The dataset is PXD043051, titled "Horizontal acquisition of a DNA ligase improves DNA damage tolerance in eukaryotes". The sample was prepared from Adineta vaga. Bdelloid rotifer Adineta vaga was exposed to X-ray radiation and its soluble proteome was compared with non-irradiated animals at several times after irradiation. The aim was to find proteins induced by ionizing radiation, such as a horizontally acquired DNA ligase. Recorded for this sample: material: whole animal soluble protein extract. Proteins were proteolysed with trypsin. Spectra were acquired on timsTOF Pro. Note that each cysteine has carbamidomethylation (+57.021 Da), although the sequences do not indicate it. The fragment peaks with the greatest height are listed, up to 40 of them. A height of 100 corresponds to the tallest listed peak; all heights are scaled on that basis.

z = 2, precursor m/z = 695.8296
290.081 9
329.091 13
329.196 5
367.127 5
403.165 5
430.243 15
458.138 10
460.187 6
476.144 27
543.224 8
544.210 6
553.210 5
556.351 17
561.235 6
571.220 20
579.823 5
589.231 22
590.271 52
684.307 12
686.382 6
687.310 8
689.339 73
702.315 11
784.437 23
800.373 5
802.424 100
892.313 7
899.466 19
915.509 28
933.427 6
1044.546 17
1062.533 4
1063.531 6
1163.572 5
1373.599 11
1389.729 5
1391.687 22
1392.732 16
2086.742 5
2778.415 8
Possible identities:
1. EGCEILVCTPGR, 0.99
Modified residues: only the fixed ones
Elemental formula: C56H95N17O20S2
Calculated monoisotopic mass: 1389.6381 Da
Share of listed intensity explained: 69%
Order not fixed by the main ion series: E1-C3, P10-R12
Annotated peaks:
mz,ion
290.081,int CE
329.091,b3-H2O
329.196,y3
403.165,int CEI
430.243,y4
458.138,b4-H2O
460.187,int GCEI
476.144,b4
561.235,a5
571.220,b5-H2O
589.231,b5
590.271,y5
684.307,b6-H2O
687.310,precursor-NH3 2+
689.339,y6
702.315,b6
802.424,y7
915.509,y8
1044.546,y9